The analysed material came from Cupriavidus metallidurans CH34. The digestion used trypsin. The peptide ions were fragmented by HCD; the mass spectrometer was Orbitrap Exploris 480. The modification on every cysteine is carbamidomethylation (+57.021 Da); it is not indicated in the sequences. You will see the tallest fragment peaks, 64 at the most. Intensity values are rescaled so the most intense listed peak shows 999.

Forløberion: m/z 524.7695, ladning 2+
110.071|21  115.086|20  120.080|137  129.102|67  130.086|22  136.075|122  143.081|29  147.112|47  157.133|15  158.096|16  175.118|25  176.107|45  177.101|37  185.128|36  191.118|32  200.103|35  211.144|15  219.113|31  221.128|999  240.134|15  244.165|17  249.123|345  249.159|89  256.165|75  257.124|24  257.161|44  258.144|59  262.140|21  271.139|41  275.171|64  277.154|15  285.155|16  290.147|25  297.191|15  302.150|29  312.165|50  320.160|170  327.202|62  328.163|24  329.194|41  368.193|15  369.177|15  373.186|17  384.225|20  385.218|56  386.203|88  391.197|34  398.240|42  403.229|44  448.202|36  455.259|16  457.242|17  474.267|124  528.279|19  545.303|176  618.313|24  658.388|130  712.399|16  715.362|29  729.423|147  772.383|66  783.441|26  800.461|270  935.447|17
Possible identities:
1) LYGPGIADDK (90%)
Mods: none
Backbone bonds with an ion: 7 of 9
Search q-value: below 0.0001
From protein: Glutamate carboxypeptidase, metallopeptidase (Rmet_4870, Q1LDP4)
Species: Cupriavidus metallidurans
Precursor neutral mass: 1047.524 Da
Order taken from the database: G5-I6, A7-D8
Marked peaks: 129.102: y1-H2O+; 130.086: y1-NH3+; 136.075: imm Y; 147.112: y1+; 249.159: a2+; 262.140: y2+; 277.154: b2+; 448.202: y4+; 618.313: y6+; 715.362: y7+; 772.383: y8+; 935.447: y9+
Probably mixed in: TFAALAAQQK/2 at m/z 524.79, with 249.123: b2+; 275.171: y2+; 320.160: b3+; 391.197: b4+; 403.229: y3+; 474.267: y4+; 545.303: y5+; 658.388: y6+; 729.423: y7+; 800.461: y8+